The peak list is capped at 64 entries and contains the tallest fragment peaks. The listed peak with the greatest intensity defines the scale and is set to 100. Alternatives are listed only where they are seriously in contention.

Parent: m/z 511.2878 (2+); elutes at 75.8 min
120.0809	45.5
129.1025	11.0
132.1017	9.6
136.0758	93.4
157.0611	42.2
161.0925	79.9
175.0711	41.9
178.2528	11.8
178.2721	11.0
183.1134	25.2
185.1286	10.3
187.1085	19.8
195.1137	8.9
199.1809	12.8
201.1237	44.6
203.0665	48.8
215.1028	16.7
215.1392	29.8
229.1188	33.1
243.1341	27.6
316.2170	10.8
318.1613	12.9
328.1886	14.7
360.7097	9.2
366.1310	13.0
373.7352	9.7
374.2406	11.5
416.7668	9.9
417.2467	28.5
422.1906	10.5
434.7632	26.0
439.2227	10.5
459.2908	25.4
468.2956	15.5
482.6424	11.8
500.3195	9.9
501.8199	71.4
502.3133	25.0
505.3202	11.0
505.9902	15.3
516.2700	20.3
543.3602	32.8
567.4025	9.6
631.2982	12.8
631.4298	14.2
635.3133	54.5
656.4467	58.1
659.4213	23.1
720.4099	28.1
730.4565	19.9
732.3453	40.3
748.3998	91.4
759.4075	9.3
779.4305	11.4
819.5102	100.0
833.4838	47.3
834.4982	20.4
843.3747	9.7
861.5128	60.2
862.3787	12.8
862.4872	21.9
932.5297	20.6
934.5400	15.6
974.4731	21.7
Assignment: SDYIRLIAA (prob. 99%)
Modifications: none
Calculated monoisotopic mass: 1020.5604 Da
Matched intensity: 40%
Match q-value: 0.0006
Protein's organism: Homo sapiens
Precursor neutral mass: 1020.561 Da
Annotated peaks: y7 = 819.5102, Y immonium = 136.0758, b6 = 748.3998, y2 = 161.0925, y6 = 656.4467, b5 = 635.3133, b2 = 203.0665, a2 = 175.0711, y5 = 543.3602, a6 = 720.4099, b8 = 932.5297, y8 = 934.5400, b3 = 366.1310, b5++ = 318.1613

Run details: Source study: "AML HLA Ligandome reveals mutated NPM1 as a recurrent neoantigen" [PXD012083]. Organism(s): Homo sapiens. No protease digestion was performed before the peptides were measured. Fragmentation method: HCD.